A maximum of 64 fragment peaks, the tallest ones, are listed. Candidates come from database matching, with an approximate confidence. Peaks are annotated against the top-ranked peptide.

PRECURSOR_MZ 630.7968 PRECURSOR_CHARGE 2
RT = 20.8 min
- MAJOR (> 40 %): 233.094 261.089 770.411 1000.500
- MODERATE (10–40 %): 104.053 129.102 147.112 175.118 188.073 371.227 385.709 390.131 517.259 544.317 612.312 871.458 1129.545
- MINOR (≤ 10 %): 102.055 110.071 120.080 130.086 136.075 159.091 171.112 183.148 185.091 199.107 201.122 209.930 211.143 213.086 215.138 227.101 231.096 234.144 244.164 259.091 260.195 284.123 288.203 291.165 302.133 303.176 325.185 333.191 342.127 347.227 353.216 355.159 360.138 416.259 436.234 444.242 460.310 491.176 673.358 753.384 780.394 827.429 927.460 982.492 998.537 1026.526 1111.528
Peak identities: Imm-E (102.055), Imm-M (104.053), internal TP-CO (171.112), y1+ (175.118), internal TP (199.107), internal ET-H2O (213.086), internal PE (227.101), internal ET (231.096), a2+ (233.094), internal EE (259.091), b2+ (261.089), y2+ (303.176), internal EET-H2O (342.127), internal PEQ (355.159), internal EET (360.138), y6++ (385.709), b3+ (390.131), y3+ (416.259), y7++ (436.234), b4+ (491.176), y4+ (544.317), y5+ (673.358), y6-NH3+ (753.384), y6+ (770.411), y7+ (871.458), y8-H2O+ (982.492), y8+ (1000.500), y9-H2O+ (1111.528), y9+ (1129.545)
Peptide: MEETPEQIQR (very strong)
Modified residues: none; Calculated monoisotopic mass: 1259.5816 Da; Cleavages seen: 9 of 9; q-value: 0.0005; From protein: D-amino-acid oxidase-like (LOC116308633, A0A6P8JBA3); Residues the ladder does not order: none

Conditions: Biological source: Actinia fragacea. The sample was digested using trypsin. The peptides were measured on Q Exactive HF.